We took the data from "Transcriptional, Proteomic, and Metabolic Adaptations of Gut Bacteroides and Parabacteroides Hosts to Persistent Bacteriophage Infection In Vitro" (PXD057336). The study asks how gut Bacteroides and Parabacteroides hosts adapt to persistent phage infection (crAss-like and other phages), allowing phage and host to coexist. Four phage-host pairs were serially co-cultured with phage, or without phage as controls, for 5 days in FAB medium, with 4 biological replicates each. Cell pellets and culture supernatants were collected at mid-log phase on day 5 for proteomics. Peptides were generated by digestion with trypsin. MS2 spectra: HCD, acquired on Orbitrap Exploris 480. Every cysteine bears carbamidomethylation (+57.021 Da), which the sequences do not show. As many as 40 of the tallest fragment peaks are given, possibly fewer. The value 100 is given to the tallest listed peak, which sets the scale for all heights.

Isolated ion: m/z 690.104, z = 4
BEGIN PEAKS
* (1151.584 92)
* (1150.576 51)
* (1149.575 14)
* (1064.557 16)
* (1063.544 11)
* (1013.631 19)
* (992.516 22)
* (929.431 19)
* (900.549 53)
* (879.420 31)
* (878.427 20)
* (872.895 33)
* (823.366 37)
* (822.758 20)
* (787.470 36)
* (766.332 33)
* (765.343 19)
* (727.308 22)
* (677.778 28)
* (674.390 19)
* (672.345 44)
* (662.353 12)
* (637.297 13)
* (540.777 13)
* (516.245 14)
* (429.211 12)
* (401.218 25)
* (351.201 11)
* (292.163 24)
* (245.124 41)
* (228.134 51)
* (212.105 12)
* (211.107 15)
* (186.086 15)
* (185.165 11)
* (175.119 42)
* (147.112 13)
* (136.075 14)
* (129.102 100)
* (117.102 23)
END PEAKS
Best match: YKPNFTPHVDCGDNVIIINADKVK [90%]
Chemical formula: C123H193N33O37S
Monoisotopic mass: 2756.3956 Da
Matched intensity: 39%
Cleavages seen: 8 of 23
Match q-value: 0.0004
Residues whose order the peaks leave open: Y1-K2, P3-D13, N19-V23
Labelled peaks:
147.112 → y1
674.390 → y6
787.470 → y7
900.549 → y8
1013.631 → y9
822.758 → y22(3+)
292.163 → b2
766.332 → b13(2+)
823.366 → b14(2+)
872.895 → b15(2+)
929.431 → b16(2+)
129.102 → y1-18
429.211 → int NADK
136.075 → immonium Y